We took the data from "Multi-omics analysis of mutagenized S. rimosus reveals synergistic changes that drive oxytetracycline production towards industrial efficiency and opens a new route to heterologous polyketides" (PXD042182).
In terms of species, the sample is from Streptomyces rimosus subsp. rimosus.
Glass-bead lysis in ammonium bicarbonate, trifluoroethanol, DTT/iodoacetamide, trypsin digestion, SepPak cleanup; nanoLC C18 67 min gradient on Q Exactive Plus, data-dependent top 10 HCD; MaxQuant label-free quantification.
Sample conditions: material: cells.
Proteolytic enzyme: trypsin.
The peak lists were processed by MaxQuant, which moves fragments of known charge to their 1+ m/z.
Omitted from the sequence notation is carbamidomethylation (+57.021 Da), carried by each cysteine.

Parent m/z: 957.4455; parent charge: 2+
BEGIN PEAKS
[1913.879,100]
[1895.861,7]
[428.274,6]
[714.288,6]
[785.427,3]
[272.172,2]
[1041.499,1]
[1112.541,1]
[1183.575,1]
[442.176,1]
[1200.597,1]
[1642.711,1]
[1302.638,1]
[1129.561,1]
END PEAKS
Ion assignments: 272.172 -> y2; 428.274 -> y3; 442.176 -> b4; 714.288 -> b7; 785.427 -> y6; 1041.499 -> y9-NH3; 1112.541 -> y10-NH3; 1129.561 -> y10; 1183.575 -> y11-NH3; 1200.597 -> y11; 1642.711 -> b16; 1913.879 -> precursor
Putative IDs:
  (-17.03)-QLGCSNAAASADELDRPR: fairly high, 90%
PTMs: cyclisation to pyroglutamate on the N-terminus
Chemical formula: C76H124N26O30S
Precursor error: +3.5 ppm
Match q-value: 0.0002
Precursor neutral mass: 1912.876 Da